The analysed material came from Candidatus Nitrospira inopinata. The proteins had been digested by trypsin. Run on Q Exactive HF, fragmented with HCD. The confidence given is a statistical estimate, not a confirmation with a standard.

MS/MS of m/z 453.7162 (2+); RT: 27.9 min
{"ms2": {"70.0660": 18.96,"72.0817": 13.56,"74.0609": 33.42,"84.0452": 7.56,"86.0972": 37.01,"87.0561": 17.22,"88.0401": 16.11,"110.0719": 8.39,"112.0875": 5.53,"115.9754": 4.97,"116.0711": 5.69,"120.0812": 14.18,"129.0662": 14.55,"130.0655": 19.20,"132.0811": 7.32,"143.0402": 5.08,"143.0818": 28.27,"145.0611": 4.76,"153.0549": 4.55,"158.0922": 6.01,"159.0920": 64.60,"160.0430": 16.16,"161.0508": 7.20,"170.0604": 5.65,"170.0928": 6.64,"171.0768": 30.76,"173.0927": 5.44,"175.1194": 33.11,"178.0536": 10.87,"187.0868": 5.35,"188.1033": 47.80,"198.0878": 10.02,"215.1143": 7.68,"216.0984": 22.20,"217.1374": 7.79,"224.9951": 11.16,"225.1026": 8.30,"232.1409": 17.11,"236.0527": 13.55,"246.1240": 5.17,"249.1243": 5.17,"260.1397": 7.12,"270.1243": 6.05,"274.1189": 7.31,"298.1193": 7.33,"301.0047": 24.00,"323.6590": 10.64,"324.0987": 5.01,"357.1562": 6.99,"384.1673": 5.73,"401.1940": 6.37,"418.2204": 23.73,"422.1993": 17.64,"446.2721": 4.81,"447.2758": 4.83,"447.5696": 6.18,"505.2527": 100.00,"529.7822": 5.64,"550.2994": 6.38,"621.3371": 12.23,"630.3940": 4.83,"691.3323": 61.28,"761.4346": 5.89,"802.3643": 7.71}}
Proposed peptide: NTWSWGR
P(correct): 99%
PTMs: none; Calculated mass: 905.4144 Da; Error: +3.8 ppm; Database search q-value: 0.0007; Source protein: Mannosylglycerate hydrolase MGH1-like glycoside hydrolase domain-containing protein (NITINOP_0664, A0A0S4KMP4); Precursor neutral mass: 905.418 Da; Residues whose order the peaks leave open: N1-T2
Fragment annotation:
ion	m/z
imm(T)	74.0609
a1	87.0561
imm(R-NH3)	112.0875
y1-NH3	158.0922
imm(W)	159.0920
y1	175.1194
a2	188.1033
b2-H2O	198.0878
y2-NH3	215.1143
b2	216.0984
y2	232.1409
int(WS-CO)	246.1240
int(WS)	274.1189
b3-H2O	384.1673
y3-NH3	401.1940
y3	418.2204
y4	505.2527
y5	691.3323